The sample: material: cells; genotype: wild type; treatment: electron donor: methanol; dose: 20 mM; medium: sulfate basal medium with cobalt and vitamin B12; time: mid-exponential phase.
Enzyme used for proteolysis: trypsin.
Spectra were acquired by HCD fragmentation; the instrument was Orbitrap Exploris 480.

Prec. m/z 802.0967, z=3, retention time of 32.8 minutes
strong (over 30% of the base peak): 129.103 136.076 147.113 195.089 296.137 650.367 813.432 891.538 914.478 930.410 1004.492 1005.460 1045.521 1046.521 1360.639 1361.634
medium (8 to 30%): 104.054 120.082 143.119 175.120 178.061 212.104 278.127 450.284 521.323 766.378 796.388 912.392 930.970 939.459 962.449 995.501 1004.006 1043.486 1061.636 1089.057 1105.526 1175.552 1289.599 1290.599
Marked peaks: y1 147.113; y8 891.538; y10 1061.636; y17++ 1004.006; y19++ 1089.057; y1-H2O 129.103; y17-NH3++ 995.501; imm F 120.082; imm Y 136.076
Top candidate: KVAVFYENNDYGIGLKDAFIK (90%)
Calculated monoisotopic mass: 2403.2474 Da | Explained intensity: 25% | Backbone bonds with an ion: 5 of 20 | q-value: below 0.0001 | Neutral mass: 2403.268 Da